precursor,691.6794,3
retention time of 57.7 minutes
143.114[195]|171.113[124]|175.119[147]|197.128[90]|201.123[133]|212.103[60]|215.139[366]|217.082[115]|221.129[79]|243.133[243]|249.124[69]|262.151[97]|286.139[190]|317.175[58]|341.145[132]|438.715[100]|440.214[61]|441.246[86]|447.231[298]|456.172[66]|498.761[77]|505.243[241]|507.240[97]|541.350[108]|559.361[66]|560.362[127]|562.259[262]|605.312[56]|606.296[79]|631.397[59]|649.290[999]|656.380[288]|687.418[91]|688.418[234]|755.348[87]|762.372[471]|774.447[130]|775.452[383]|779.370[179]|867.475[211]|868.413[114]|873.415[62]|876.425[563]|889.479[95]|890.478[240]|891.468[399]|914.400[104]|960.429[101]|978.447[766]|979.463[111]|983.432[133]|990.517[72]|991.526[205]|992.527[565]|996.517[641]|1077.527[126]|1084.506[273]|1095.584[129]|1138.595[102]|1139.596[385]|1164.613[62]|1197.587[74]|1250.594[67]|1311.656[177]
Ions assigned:
- y1 +R, 175.12
- y2 +S, 262.15
- y4 +AN, 447.23
- y5 +N(deam), 562.26
- y6 +S, 649.29
- y7 +I, 762.37
- y9 +SE, 978.45
- y10 +V, 1077.53
- b4, 541.35
- b5 +D, 656.38
- b7 +PN, 867.48
- b8 +E, 996.52
- b8^2, 498.76
- b9 +V, 1095.58
- b11 +SE, 1311.66
- y8-18, 873.42
- b10-18, 1164.61
- internal IS, 201.12
- internal PN, 212.10
- internal EI-28, 215.14
- internal SE, 217.08
- internal EI, 243.13
- internal PNE, 341.15
- internal LDPN, 440.21
- internal DPNE, 456.17
ID: KIWLDPNEVSEISN(deam)ANSR, 98%
Modifications: deamidation on N14
Formula: C89H141N25O32
Theoretical neutral mass: 2072.0174 Da
Mass error: -0.5 ppm
Bonds covered: 11 of 17
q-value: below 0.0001
Precursor neutral mass: 2072.016 Da

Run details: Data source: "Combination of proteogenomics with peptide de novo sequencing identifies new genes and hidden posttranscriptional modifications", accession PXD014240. Organism of origin: Sordaria macrospora. Recorded for this sample: strain: R19027 (wild type); genotype: wild type; genome: PRJNA391581; material: mycelium; time: 7 days; medium: BMM liquid medium; method: trypsin digestion, pH 8. Enzyme used for proteolysis: trypsin.